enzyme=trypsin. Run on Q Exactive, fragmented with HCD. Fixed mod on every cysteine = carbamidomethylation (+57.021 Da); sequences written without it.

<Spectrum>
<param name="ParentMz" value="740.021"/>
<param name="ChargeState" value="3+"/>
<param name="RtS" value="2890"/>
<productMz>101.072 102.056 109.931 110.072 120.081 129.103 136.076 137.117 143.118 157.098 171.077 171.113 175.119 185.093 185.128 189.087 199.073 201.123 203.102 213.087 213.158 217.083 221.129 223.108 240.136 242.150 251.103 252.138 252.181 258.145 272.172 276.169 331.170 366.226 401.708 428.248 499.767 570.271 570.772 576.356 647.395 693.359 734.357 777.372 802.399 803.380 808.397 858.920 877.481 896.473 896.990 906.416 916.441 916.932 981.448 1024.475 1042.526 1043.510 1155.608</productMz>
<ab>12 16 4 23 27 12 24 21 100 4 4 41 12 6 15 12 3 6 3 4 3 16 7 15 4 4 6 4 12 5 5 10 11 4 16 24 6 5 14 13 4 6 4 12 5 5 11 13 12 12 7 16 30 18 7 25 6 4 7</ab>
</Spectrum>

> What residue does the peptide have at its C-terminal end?
That is arginine (R).

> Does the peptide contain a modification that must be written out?
Yes. On the peptide: a heavy SILAC label on K12 and a heavy SILAC label on R20.

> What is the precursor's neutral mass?
Mass (neutral) 2217.041 Da, computed as (m/z − 1.00728) × 3.

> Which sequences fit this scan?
{"GLSEDTTEETLK(+8.01)ESFDGSVR(+10.01)": "99%"}

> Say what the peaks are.
102.056 [E immonium], 120.081 [F immonium], 143.118 [a2], 171.113 [b2], 185.093 [int TT-18], 185.128 [y1], 189.087 [int SE-28], 199.073 [int SE-18], 201.123 [int LS], 203.102 [int TT], 217.083 [int SE], 240.136 [b3-18], 258.145 [b3], 428.248 [y4], 693.359 [y12^2], 777.372 [y7], 808.397 [y14^2], 858.920 [y15^2], 906.416 [y8], 916.441 [y16^2], 1024.475 [y18^2], 1042.526 [y9], 1155.608 [y10]

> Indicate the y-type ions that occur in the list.
y1, y4, y7, y8, y9, y10, y12, y14, y15, y16 and y18.